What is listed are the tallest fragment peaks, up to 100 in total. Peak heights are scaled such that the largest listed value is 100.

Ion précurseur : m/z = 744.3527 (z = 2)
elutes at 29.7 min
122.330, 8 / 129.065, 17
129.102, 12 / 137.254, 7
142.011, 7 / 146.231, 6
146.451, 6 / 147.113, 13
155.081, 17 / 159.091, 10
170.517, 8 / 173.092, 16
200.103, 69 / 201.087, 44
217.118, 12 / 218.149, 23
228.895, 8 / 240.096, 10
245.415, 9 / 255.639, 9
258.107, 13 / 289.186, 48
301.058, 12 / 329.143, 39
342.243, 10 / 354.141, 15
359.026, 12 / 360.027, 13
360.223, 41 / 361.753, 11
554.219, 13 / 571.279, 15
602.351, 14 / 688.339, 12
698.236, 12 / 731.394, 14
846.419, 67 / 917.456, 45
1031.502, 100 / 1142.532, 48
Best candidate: GAAEQNADEELAAAK 99%
Calculated mass: 1486.6900 Da | Share of listed intensity explained: 76% | Bonds covered: 12 of 14 | From protein: Polyphosphate kinase 2 (THSYN_31235, A0A2K8UIT6) | Order not fixed by the main ion series: G1-A2, E10-L11
Fragment assignments: 1031.502 = y10, 200.103 = b3, 846.419 = y8, 289.186 = y3, 1142.532 = y11-NH3, 917.456 = y9, 201.087 = internal-AE, 360.223 = y4, 329.143 = b4, 218.149 = y2, 129.065 = b2, 173.092 = internal-AE-CO, 571.279 = y11-H2O(2+), 602.351 = y6, 731.394 = y7, 554.219 = b6-NH3, 258.107 = internal-EQ, 147.113 = y1, 129.102 = y1-H2O, 240.096 = internal-EQ-H2O

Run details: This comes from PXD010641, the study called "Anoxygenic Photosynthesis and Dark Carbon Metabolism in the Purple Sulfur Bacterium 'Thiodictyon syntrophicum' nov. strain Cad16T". The biological material was derived from Candidatus Thiodictyon syntrophicum str. Cad16. Sample details: strain: Cad16T; genome: GCA_002813775.1; material: cells from in situ dialysis bag culture; medium: autotrophic Pfennig's medium II; setting: Lake Cadagno chemocline, in situ. Proteolysis: trypsin. Fragmentation: HCD; instrument: Q Exactive.